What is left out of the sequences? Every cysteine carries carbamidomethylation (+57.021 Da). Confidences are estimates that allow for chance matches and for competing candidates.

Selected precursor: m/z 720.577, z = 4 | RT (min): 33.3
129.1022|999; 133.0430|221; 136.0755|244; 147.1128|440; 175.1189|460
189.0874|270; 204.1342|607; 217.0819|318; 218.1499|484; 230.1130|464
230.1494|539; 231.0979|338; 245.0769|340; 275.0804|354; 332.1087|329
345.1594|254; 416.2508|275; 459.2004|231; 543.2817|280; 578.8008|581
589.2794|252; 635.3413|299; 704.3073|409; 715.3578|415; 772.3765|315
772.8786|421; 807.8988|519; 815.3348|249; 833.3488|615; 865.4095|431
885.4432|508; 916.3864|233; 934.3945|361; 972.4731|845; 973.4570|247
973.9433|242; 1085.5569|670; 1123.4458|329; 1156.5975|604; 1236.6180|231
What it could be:
1) TKTEEDETSEDANCLALSGHDKTEAK | 99%
Modifications: only the fixed ones
Chemical formula: C115H187N33O51S
Share of listed intensity explained: 82%
Backbone bonds with an ion: 16 of 25
Source protein: Poly(A) polymerase alpha (PAPOLA, P51003)
Peak labels: 147.1128 (y1) | 218.1499 (y2) | 885.4432 (y8) | 972.4731 (y9) | 1085.5569 (y10) | 543.2817 (y10++) | 1156.5975 (y11) | 578.8008 (y11++) | 635.3413 (y12++) | 715.3578 (y13++) | 772.3765 (y14++) | 807.8988 (y15++) | 865.4095 (y16++) | 973.4570 (y18++) | 230.1494 (b2) | 589.2794 (b5) | 704.3073 (b6) | 833.3488 (b7) | 934.3945 (b8) | 129.1022 (y1-H2O) | 815.3348 (b7-H2O) | 916.3864 (b8-H2O) | 189.0874 (internal-TS) | 217.0819 (internal-SE) | 231.0979 (internal-TE) | 245.0769 (internal-ED) | 275.0804 (internal-NC) | 332.1087 (internal-SED) | 345.1594 (internal-CLA) | 459.2004 (internal-ANCL) | 133.0430 (imm C(cam)) | 772.8786 (y14++ iso1)

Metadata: Sample from Homo sapiens. Experimental condition: clinical group: histologically normal; time: adult; material: testis; extract: basic reversed-phase peptide fractionation; method: basic reversed-phase fractionation, LTQ Orbitrap Elite; fraction: 13. Proteolytic enzyme: trypsin. Peptides were fragmented with HCD.